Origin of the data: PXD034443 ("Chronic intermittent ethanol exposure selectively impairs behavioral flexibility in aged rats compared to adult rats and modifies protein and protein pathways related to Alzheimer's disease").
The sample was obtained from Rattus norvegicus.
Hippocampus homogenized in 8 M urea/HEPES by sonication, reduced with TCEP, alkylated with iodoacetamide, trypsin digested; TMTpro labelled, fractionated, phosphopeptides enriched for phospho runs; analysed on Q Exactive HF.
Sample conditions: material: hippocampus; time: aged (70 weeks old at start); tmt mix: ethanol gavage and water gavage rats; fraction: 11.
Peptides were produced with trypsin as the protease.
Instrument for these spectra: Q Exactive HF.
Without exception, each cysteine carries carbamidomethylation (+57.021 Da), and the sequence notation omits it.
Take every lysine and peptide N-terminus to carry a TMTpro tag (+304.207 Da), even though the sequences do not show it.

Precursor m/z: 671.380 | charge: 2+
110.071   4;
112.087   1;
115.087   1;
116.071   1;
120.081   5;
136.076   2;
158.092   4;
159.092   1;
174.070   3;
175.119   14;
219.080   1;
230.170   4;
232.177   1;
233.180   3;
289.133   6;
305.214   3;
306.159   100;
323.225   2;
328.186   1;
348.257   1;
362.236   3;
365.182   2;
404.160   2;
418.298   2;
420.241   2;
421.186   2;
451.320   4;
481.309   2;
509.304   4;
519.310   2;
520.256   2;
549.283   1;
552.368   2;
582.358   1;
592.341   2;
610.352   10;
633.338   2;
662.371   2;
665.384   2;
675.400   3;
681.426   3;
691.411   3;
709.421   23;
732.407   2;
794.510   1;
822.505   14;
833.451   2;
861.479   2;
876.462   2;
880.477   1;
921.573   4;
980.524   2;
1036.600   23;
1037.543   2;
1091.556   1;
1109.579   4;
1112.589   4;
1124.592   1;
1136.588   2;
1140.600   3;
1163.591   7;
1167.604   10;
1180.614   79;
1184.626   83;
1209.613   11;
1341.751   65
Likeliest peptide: GFTVIVDMR [0.99]
Calculated monoisotopic mass: 1340.7447 Da; Matched intensity: 55%; Source protein: Triple functional domain protein (Trio, F1M0Z1); Observed mass: 1340.745 Da
Assigned peaks:
306.159 → y2
1341.751 → prec
1036.600 → b7
709.421 → b4
175.119 → y1
822.505 → b5
610.352 → b3
289.133 → y2-NH3
120.081 → immonium F
509.304 → b2
921.573 → b6
158.092 → y1-NH3
305.214 → tag ion
681.426 → a4
362.236 → b1
691.411 → b4-H2O
833.451 → y7
980.524 → y8
404.160 → y3-NH3
592.341 → b3-H2O
662.371 → prec-H2O++
421.186 → y3
633.338 → y5
732.407 → y6
481.309 → a2
520.256 → y4
112.087 → immonium R-NH3
794.510 → a5
328.186 → internal IVD
582.358 → a3